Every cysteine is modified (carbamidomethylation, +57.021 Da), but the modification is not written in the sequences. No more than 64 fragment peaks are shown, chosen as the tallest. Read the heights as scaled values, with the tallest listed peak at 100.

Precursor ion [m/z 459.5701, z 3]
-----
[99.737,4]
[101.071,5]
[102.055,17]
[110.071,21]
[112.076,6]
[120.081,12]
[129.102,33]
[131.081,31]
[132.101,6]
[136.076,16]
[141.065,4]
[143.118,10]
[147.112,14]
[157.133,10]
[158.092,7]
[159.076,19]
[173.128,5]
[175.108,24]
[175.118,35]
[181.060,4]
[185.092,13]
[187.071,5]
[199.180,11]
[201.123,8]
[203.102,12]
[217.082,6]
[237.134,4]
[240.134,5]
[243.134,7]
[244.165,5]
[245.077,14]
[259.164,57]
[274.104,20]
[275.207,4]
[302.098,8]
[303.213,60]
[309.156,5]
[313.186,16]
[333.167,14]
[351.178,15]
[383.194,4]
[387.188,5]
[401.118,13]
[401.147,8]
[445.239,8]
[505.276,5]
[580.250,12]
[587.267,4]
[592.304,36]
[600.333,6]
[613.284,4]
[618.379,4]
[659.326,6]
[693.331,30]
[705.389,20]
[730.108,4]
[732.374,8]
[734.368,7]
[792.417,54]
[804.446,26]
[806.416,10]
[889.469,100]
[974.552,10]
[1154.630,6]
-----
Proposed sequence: TTGDLPSLSSDKR (confidence 0.99)
Molecular formula: C56H97N17O23
Calculated monoisotopic mass: 1375.6943 Da
Share of listed intensity explained: 42%
Bonds covered: 8 of 12
Order taken from the database: G3-L5, S10-D11
Ion assignments: 158.092 [y1-NH3] | 175.108 [a2] | 175.118 [y1] | 185.092 [b2-H2O] | 203.102 [b2] | 274.104 [int(TGD)] | 303.213 [y2] | 383.194 [int(GDLP)] | 387.188 [int(TGDL)] | 445.239 [y8++] | 505.276 [y4] | 587.267 [int(PSLSSD)] | 592.304 [y5] | 705.389 [y6] | 792.417 [y7] | 889.469 [y8]

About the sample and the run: Derived from Schistosoma mansoni. Digestion: trypsin. Tandem mass spectra were obtained on Q Exactive HF.